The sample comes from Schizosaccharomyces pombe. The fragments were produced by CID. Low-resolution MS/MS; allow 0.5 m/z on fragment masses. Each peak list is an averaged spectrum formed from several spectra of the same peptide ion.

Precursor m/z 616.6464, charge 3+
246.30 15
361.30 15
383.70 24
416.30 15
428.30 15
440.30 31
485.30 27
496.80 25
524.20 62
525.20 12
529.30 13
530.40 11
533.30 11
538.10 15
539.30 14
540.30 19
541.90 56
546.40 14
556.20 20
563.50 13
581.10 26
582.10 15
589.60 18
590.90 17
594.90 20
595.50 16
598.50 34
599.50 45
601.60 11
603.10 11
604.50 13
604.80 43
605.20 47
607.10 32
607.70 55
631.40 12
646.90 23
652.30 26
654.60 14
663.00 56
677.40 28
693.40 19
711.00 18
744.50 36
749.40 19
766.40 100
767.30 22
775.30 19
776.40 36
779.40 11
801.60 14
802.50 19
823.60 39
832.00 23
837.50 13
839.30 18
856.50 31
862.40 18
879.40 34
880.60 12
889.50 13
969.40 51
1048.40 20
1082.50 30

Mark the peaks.
246.30 [y2]; 361.30 [y3]; 383.70 [y6²⁺]; 428.30 [b4]; 440.30 [y7²⁺]; 485.30 [b9²⁺]; 496.80 [y8²⁺]; 524.20 [y4]; 525.20 [y4 isotope]; 541.90 [b10²⁺]; 546.40 [y9²⁺]; 556.20 [b5]; 646.90 [y11²⁺]; 652.30 [y5]; 663.00 [b12²⁺]; 711.00 [y12²⁺]; 744.50 [b13²⁺]; 766.40 [y6]; 767.30 [y6 isotope]; 775.30 [y13²⁺]; 832.00 [y14²⁺]; 837.50 [b15²⁺]; 856.50 [b8]; 862.40 [y7-NH3]; 879.40 [y7]; 880.60 [y7 isotope]; 969.40 [b9]; 1082.50 [b10]

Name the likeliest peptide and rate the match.
GQLEQSNVLLNQYDAR
Confidence: 0.99

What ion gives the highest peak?
Peak at m/z 766.40, assigned y6: the last 6 residues (NQYDAR), charge 1+.

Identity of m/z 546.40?
m/z 546.40 is labelled y9²⁺, which refers to the last 9 residues (VLLNQYDAR), charge 2+.

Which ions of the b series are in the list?
b4, b5, b8, b9, b10, b12, b13 and b15.